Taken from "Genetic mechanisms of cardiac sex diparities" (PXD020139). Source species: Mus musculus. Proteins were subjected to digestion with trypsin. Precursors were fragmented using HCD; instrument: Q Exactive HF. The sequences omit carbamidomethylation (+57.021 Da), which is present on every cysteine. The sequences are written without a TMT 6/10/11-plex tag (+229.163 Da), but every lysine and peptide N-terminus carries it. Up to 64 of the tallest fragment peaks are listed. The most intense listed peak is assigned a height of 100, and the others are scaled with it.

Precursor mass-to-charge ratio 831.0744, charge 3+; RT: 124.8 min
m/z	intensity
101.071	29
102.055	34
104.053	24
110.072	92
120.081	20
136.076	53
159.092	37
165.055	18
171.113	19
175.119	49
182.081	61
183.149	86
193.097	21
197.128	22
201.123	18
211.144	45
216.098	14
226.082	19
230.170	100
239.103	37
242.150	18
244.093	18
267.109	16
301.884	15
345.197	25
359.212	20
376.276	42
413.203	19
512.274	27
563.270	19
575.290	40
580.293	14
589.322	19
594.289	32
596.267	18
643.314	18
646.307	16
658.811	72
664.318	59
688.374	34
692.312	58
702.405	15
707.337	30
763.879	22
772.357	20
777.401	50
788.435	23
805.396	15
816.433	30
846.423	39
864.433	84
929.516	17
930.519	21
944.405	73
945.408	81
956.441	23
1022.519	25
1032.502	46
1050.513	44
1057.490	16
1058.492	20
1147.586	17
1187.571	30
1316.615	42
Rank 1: DSMTISWHEPLSDGGSPILGY (confident)
Modifications: only the fixed ones | Error: +3.0 ppm | Source protein: Titin (Ttn, A2ASS6) | Residues: 23062-23082 | Organism: Mus musculus
Fragment assignments: imm. E 102.055, imm. M 104.053, imm. H 110.072, imm. Y 136.076, imm. W 159.092, int LG 171.113, y1 182.081, int PL-CO 183.149, int IS 201.123, int PL 211.144, intact tag 230.170, y2 239.103, int HE 267.109, b1 345.197, int PLSD 413.203, b3 563.270, b8 2+ 594.289, b4-H2O 646.307, b9 2+ 658.811, b4 664.318, b10 2+ 707.337, b11 2+ 763.879, b5 777.401, b6-H2O 846.423, b6 864.433, b16-H2O 2+ 956.441, a7 1022.519, b7-H2O 1032.502, b7 1050.513, b8 1187.571, b9 1316.615